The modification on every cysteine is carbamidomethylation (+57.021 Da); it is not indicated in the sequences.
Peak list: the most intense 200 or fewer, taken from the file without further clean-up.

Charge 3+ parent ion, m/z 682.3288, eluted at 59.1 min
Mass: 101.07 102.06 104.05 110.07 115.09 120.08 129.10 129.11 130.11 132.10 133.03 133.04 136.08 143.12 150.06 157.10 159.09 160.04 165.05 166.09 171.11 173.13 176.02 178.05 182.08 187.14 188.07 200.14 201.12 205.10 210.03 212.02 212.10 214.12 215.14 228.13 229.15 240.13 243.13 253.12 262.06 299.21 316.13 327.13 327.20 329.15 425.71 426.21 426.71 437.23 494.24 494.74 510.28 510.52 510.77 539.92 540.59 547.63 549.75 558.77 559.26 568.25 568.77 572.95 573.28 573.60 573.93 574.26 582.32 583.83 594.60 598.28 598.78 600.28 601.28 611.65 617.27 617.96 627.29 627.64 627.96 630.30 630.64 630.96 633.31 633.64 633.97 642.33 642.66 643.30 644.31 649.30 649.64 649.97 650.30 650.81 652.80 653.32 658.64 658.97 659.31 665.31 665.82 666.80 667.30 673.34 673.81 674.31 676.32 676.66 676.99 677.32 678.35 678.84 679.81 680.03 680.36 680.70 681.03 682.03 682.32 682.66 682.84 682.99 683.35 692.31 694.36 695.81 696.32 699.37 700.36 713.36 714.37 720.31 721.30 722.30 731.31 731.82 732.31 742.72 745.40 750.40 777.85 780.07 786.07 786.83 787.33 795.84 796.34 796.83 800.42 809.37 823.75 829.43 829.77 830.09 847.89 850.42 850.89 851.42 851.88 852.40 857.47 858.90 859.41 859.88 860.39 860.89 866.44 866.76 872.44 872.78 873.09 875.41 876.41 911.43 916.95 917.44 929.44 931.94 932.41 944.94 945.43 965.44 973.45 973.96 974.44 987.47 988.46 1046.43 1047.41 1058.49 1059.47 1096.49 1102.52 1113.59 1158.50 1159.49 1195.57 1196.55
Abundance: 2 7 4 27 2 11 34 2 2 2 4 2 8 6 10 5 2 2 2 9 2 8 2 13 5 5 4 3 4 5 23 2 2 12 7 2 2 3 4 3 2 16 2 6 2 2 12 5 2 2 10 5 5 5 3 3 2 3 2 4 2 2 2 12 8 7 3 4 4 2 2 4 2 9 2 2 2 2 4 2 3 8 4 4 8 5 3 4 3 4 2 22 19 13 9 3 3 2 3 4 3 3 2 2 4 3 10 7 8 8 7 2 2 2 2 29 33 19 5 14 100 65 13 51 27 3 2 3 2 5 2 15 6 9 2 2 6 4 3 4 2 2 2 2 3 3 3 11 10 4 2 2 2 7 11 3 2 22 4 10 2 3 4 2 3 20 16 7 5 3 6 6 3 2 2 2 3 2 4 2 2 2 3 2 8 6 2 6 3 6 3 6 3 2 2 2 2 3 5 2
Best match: VGGIKEDTEEHHLRDYF 0.99
Formula: C90H133N25O30
Theoretical neutral mass: 2043.9650 Da
Matched intensity: 55%
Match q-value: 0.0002
Measured neutral mass: 2043.965 Da
Residues whose order the peaks leave open: R14-D15
Assigned peaks: 102.06 imm E | 110.07 imm H | 120.08 imm F | 129.10 a(2) | 129.11 imm R | 130.11 a(2) iso1 | 136.08 imm Y | 143.12 int(GI-CO) | 157.10 b(2) | 166.09 y(1) | 171.11 int(GI) | 214.12 b(3) | 228.13 int(GGI) | 299.21 a(4) | 327.20 b(4) | 329.15 y(2) | 425.71 y(6)^2+ | 426.21 y(6)^2+ iso1 | 426.71 y(6)^2+ iso2 | 494.24 y(7)^2+ | 494.74 y(7)^2+ iso1 | 549.75 y(8)-H2O^2+ | 558.77 y(8)^2+ | 598.28 b(11)^2+ | 598.78 b(11)^2+ iso1 | 600.28 y(4) | 601.28 y(4) iso1 | 630.30 y(15)^3+ | 630.64 y(15)^3+ iso1 | 649.30 y(16)^3+ | 649.64 y(16)^3+ iso1 | 649.97 y(16)^3+ iso2 | 650.30 y(16)^3+ iso3 | 666.80 b(12)^2+ | 673.81 y(10)^2+ | 674.31 y(10)^2+ iso1 | 676.32 prec-H2O^3+ | 676.66 prec-H2O^3+ iso1 | 676.99 prec-H2O^3+ iso2 | 682.32 prec^3+ | 682.66 prec^3+ iso1 | 682.99 prec^3+ iso2 | 699.37 b(7) | 713.36 y(5) | 714.37 y(5) iso1 | 731.31 y(11)^2+ | 731.82 y(11)^2+ iso1 | 786.83 y(12)-H2O^2+ | 787.33 y(12)-H2O^2+ iso1 | 795.84 y(12)^2+ | 796.34 y(12)^2+ iso1 | 800.42 b(8) | 850.42 y(6) | 850.89 y(13)-H2O^2+ | 851.42 y(6) iso1 | 859.88 y(13)^2+ | 860.39 y(13)^2+ iso1 | 860.89 y(13)^2+ iso2 | 911.43 b(9)-H2O | 929.44 b(9) | 931.94 b(16)-NH3^2+ | 944.94 y(15)^2+ | 973.45 y(16)^2+ | 973.96 y(16)^2+ iso1 | 987.47 y(7) | 1058.49 b(10) | 1195.57 b(11)

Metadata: Material from Homo sapiens was analysed. Sample details: material: prefrontal cortex, sarkosyl-insoluble filament extract; clinical group: FTLD-TDP type C; extract: sarkosyl-insoluble, chymotrypsin digest; fraction: 3. Digestion of the proteins employed chymotrypsin. Acquisition: HCD on Q Exactive Plus.